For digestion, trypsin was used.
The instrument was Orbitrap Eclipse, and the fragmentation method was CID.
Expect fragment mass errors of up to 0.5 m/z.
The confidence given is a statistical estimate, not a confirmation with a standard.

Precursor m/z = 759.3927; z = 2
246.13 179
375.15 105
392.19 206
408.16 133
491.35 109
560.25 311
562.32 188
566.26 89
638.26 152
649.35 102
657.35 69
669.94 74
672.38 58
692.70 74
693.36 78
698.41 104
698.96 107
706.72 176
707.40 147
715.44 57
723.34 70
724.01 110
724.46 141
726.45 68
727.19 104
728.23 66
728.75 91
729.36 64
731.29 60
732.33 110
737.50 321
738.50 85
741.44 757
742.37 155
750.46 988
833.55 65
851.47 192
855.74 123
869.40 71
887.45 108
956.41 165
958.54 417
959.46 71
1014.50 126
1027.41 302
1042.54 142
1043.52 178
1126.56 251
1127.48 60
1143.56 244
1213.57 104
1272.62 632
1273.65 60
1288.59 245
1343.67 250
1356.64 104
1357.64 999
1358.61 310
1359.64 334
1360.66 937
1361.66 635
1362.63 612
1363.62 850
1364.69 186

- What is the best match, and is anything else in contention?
  (+304.21)-SVASTTYEEAR, probability 99%

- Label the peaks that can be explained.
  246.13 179 y2
375.15 105 y3
392.19 206 b1
408.16 133 ?
491.35 109 b2
560.25 311 ?
562.32 188 b3
566.26 89 ?
638.26 152 ?
649.35 102 b4
657.35 69 ?
669.94 74 ?
672.38 58 ?
692.70 74 ?
693.36 78 ?
698.41 104 ?
698.96 107 ?
706.72 176 ?
707.40 147 ?
715.44 57 ?
723.34 70 ?
724.01 110 ?
724.46 141 ?
726.45 68 ?
727.19 104 ?
728.23 66 ?
728.75 91 ?
729.36 64 ?
731.29 60 ?
732.33 110 b5-H2O
737.50 321 ?
738.50 85 ?
741.44 757 ?
742.37 155 ?
750.46 988 ?
833.55 65 b6-H2O
851.47 192 b6
855.74 123 ?
869.40 71 y7
887.45 108 ?
956.41 165 y8
958.54 417 ?
959.46 71 ?
1014.50 126 b7
1027.41 302 y9
1042.54 142 ?
1043.52 178 ?
1126.56 251 y10
1127.48 60 y10 iso1
1143.56 244 b8
1213.57 104 ?
1272.62 632 b9
1273.65 60 b9 iso1
1288.59 245 ?
1343.67 250 b10
1356.64 104 ?
1357.64 999 ?
1358.61 310 ?
1359.64 334 ?
1360.66 937 ?
1361.66 635 ?
1362.63 612 ?
1363.62 850 ?
1364.69 186 ?

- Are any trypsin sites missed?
  There are none.

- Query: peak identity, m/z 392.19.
  m/z 392.19 is b1: the first residue (S), charge 1+.

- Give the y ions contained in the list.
  y2, y3, y7, y8, y9 and y10.

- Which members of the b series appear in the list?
  b1, b2, b3, b4, b6, b7, b8, b9 and b10.